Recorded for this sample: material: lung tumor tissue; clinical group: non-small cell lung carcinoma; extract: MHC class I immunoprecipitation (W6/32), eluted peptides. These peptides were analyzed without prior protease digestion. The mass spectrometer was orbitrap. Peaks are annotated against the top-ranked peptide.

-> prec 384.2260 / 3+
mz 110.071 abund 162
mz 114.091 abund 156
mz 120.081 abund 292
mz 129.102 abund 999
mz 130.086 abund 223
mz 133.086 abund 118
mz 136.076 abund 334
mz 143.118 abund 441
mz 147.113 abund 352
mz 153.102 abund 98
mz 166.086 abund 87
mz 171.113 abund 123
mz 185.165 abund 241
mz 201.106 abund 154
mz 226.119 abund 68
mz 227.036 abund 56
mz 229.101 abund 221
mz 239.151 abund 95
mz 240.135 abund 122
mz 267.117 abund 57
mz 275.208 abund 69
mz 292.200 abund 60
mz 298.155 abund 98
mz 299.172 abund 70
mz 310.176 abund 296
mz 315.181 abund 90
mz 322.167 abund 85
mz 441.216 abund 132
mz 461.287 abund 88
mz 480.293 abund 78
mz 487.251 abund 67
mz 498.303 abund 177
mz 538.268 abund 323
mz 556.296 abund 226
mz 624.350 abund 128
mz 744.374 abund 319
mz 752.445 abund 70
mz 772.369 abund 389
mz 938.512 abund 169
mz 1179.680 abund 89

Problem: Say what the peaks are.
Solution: 147.11 is y1+, 275.21 is y2+, 461.29 is y3+, 624.35 is y4+, 752.45 is y5+, 938.51 is y7+, 129.10 is y1-H2O+, 130.09 is y1-NH3+, 185.17 is a2+, 136.08 is imm Y

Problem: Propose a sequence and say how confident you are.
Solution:
  LVADKYWKK - 99%

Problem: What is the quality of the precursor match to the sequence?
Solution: The error is +1.3 ppm, given a calculated m/z of 384.2255.

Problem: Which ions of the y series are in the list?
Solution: y1, y2, y3, y4, y5 and y7.

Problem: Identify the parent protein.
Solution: Lysosomal Pro-X carboxypeptidase (PRCP, P42785), residues 73 to 81.